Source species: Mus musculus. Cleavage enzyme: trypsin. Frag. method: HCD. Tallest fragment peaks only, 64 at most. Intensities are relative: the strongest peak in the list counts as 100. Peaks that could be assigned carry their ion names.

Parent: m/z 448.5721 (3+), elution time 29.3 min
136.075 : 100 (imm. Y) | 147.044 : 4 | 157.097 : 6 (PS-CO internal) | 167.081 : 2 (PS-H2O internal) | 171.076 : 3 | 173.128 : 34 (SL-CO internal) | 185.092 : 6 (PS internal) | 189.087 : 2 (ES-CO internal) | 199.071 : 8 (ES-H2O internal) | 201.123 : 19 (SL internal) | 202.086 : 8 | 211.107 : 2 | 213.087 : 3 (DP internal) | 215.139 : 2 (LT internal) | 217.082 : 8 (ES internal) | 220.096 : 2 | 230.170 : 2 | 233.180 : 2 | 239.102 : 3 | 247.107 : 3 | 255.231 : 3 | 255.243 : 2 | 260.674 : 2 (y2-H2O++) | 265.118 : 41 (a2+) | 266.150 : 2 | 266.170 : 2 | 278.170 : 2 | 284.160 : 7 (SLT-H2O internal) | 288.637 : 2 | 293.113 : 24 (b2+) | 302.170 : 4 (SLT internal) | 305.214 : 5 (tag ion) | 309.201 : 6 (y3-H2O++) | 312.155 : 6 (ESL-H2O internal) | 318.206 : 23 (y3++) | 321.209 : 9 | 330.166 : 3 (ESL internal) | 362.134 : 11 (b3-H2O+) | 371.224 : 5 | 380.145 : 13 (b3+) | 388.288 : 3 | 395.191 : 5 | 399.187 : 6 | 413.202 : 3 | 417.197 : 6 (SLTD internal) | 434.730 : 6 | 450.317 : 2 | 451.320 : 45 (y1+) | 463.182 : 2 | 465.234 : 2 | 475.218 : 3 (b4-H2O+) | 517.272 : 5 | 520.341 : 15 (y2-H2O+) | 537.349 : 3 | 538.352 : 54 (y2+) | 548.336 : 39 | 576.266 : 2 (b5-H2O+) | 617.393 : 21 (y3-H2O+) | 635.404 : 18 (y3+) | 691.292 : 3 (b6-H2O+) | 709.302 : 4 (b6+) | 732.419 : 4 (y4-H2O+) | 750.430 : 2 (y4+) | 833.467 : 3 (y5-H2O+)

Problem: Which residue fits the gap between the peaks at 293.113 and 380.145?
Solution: The separation is 87.032, consistent with serine (S) at residue mass 87.032.

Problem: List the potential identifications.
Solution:
* YESLTDPSK(tmtpro), 99%

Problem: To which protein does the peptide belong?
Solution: Heat shock protein HSP 90-alpha (Hsp90aa1, P07901), residues 61 to 69 (other genes whose proteins hold it: 1).

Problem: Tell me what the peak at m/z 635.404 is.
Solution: That's y3+ at m/z 635.404, in other words the last 3 residues (PSK), charge 1+.